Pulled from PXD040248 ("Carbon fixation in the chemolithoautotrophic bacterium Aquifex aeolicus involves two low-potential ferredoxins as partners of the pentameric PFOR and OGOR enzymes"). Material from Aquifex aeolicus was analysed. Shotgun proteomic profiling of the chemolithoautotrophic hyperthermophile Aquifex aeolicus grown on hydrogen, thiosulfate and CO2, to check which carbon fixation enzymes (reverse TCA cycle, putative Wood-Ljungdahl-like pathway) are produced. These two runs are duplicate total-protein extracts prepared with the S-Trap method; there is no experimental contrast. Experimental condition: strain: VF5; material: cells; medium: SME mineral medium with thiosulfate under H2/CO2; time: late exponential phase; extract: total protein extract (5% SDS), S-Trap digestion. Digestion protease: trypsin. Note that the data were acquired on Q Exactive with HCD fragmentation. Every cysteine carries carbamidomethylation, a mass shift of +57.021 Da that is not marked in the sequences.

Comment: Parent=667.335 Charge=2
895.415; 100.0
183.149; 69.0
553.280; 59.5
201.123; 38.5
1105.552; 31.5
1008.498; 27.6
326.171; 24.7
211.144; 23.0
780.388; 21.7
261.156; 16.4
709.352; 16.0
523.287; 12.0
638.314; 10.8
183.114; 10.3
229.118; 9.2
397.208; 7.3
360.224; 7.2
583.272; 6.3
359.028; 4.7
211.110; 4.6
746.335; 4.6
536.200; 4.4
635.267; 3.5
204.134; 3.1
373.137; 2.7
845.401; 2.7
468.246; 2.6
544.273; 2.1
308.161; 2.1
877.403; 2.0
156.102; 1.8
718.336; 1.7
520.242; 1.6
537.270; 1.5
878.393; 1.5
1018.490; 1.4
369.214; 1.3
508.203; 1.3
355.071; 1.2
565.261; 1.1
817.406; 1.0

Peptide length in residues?
Its length is 13 residues.

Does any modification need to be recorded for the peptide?
No, none.

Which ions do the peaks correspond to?
204.134 y2, 261.156 y3, 360.224 y4, 523.287 y5, 638.314 y6, 709.352 y7, 780.388 y8, 895.415 y9, 1008.498 y10, 1105.552 y11, 553.280 y11 2+, 229.118 b2, 326.171 b3, 877.403 y9-H2O, 878.393 y9-NH3, 544.273 y11-H2O 2+, 211.110 b2-H2O, 308.161 b3-H2O, 201.123 a2, 183.149 internal PI-CO, 211.144 internal PI, 373.137 internal DAAD, 397.208 internal PIDA, 468.246 internal PIDAA, 583.272 internal PIDAAD

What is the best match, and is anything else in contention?
EVPIDAADYVGGK, firm

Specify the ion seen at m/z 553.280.
The identity of the m/z 553.280 peak is y11 2+: the last 11 residues (PIDAADYVGGK), charge 2+.

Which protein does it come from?
OsmC family peroxiredoxin (aq_1515, O67481), residues 22 to 34.

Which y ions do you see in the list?
y2, y3, y4, y5, y6, y7, y8, y9, y10 and y11.